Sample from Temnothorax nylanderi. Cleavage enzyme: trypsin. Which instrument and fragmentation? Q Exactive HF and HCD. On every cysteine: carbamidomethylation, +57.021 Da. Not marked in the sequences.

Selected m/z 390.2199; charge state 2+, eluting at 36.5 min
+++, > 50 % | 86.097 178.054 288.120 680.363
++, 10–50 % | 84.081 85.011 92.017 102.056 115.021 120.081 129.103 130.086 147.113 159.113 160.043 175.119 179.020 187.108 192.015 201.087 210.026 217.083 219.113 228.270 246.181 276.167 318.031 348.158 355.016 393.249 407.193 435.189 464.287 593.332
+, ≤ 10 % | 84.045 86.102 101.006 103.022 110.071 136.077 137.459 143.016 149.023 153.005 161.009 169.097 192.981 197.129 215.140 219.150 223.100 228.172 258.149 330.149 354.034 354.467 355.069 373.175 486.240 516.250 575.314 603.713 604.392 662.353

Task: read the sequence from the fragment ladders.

For the precursor at m/z 390.2199 in charge state 2+, the neutral mass is 778.425 Da.

Reading from the C-terminal end, the y series starts at water plus a proton (19.018):
y1 147.113: +128.095 = K
y2 246.181: +99.068 = V
y3 393.249: +147.068 = F
y4 464.287: +71.038 = A
y5 593.332: +129.045 = E
y6 680.363: +87.031 = S
Beyond the last y ion, up to the whole peptide (MH+): 99.07 = V

The match is VSEAFVK (calculated mass 778.423 Da).

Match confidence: 99%
Fragment assignments: y6 680.363; internal SEA 288.120; a2 159.113; y1 147.113; y2 246.181; immonium F 120.081; internal SEAF 435.189; y4 464.287; y1-H2O 129.103; y5 593.332; b2 187.108; y1-NH3 130.086; y3 393.249; immonium K-NH3 84.081; internal EAF 348.158; immonium E 102.056; y6-H2O 662.353; immonium E-H2O 84.045; b2-H2O 169.097; y5-H2O 575.314; b5-H2O 516.250; y2-H2O 228.172